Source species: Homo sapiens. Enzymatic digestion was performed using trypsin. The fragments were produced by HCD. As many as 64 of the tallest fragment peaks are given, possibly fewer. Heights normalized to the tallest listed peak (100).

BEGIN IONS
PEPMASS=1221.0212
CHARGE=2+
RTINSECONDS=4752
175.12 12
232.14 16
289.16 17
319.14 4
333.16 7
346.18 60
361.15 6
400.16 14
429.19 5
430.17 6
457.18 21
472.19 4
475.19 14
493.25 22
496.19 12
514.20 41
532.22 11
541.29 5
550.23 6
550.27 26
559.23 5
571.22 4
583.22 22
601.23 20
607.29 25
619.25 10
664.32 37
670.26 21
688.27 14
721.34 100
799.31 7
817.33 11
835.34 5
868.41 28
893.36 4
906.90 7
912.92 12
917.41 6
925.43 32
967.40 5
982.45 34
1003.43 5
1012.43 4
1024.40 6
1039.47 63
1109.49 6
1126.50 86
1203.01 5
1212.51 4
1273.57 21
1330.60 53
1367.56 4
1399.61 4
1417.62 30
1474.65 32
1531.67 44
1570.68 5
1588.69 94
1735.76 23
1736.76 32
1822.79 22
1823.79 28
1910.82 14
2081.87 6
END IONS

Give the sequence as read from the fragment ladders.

The precursor sits at m/z 1221.0212 with charge 2+, so the neutral mass is 2440.028 Da.

For the y series, read from the C-terminus and start from water plus a proton (19.018):
y1 175.12: +156.10 = R
y2 232.14: +57.02 = G
y3 289.16: +57.02 = G
y4 346.18: +57.02 = G
y5 493.25: +147.07 = F
y6 550.27: +57.02 = G
y7 607.29: +57.02 = G
y8 664.32: +57.03 = G
y9 721.34: +57.02 = G
y10 868.41: +147.07 = F
y11 925.43: +57.02 = G
y12 982.45: +57.02 = G
y13 1039.47: +57.02 = G
y14 1126.50: +87.03 = S
y15 1273.57: +147.07 = F
y16 1330.60: +57.03 = G
y17 1417.62: +87.02 = S
y18 1474.65: +57.03 = G
y19 1531.67: +57.02 = G
y20 1588.69: +57.02 = G
y21 1735.76: +147.07 = F
y22 1822.79: +87.03 = S
Beyond the last y ion, up to the whole peptide (MH+): 618.25 = a stretch of undetermined residues

b fragments, read from the N-terminus, starting with one proton (1.007):
b? 361.15: +360.14 = a stretch of undetermined residues
b? 475.19: +114.04 = a gap consistent with N, or G + G
b? 532.22: +57.03 = G
b? 619.25: +87.03 = S
b? 967.40: +348.15 = a stretch of undetermined residues

Result: (360.14 Da)(114.04 Da)GSSFGGGSGFSGGGFGGGGFGGGR, incomplete where a mass is shown.

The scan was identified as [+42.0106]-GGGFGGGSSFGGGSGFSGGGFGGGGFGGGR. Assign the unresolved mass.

[+42.0106]-GGGF accounts for the 360.14 gap (calc. 360.143).
GG accounts for the 114.04 gap (calc. 114.043).
Its calculated mass is 2440.022 Da, and the precursor gives 2440.028.

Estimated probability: 99%
Peak identities: 721.34 y9+; 1588.69 y20+; 1126.50 y14+; 1039.47 y13+; 346.18 y4+; 1330.60 y16+; 1531.67 y19+; 514.20 b7-H2O+; 664.32 y8+; 982.45 y12+; 925.43 y11+; 1736.76 y21+ isotope; 1474.65 y18+; 1417.62 y17+; 1823.79 y22+ isotope; 868.41 y10+; 550.27 y6+; 607.29 y7+; 1735.76 y21+; 493.25 y5+; 1822.79 y22+; 457.18 b6-H2O+; 1273.57 y15+; 601.23 b8-H2O+; 289.16 y3+; 232.14 y2+; 475.19 b6+; 688.27 b9-H2O+; 400.16 b5-H2O+; 175.12 y1+; 532.22 b7+; 619.25 b8+; 333.16 a4+; 361.15 b4+; 967.40 b12+; 835.34 b10-H2O+; 1003.43 y25-H2O++; 1570.68 y20-H2O+; 1399.61 y17-H2O+; 1212.51 prec-NH3++; 319.14 internal GGFG; 1012.43 y25++